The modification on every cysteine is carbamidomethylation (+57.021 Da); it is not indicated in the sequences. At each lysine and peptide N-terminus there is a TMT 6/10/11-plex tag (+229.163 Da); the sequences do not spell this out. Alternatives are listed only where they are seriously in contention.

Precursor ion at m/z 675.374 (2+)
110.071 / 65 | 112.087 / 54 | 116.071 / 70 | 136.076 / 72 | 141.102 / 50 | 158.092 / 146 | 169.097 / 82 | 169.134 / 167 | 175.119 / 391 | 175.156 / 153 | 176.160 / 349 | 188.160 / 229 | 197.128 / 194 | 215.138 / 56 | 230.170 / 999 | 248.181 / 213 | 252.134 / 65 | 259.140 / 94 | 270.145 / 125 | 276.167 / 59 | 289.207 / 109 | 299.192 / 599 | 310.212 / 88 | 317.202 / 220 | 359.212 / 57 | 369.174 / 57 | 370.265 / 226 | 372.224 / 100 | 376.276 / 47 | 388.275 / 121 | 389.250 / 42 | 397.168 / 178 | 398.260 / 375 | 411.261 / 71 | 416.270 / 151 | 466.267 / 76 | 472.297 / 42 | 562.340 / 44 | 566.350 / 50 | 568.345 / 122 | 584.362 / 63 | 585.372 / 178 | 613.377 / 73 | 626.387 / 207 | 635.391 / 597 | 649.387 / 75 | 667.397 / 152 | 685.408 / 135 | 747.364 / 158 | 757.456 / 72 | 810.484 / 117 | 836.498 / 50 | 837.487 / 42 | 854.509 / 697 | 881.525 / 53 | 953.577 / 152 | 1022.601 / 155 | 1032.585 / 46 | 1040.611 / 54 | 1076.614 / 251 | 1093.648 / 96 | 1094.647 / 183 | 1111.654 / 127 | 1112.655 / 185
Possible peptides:
1) S[+79.9663]VPATPVLTR: very strong
Mods: phosphorylation on S1
Calculated monoisotopic mass: 1348.7319 Da
Matched intensity: 46%
Bonds covered: 7 of 9
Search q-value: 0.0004
Protein match: Coiled-coil domain-containing protein 120 (CCDC120, Q96HB5)
Position in protein: 302-311
Annotation: 175.119 (y1); 276.167 (y2); 389.250 (y3); 585.372 (y5); 757.456 (y7); 854.509 (y8); 953.577 (y9); 397.168 (b1); 158.092 (y1-NH3); 259.140 (y2-NH3); 372.224 (y3-NH3); 568.345 (y5-NH3); 836.498 (y8-H2O); 837.487 (y8-NH3); 398.260 (b2-H3PO4); 566.350 (b4-H3PO4); 667.397 (b5-H3PO4); 747.364 (b5-H2O); 369.174 (a1); 626.387 (prec-H3PO4(2+)); 252.134 (int PAT-H2O); 270.145 (int PAT); 310.212 (int PVL); 411.261 (int TPVL); 466.267 (int PATPV); 112.087 (immonium R-NH3); 230.170 (whole tag)

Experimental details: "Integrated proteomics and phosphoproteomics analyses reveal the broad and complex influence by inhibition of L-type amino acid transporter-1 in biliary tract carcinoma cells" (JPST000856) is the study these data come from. Taxon: Homo sapiens. The sample: strain: KKU-213; material: biliary tract cancer cells; extract: IMAC phosphopeptide enrichment. Proteolytic enzyme: trypsin. The mass spectrometer was Q Exactive.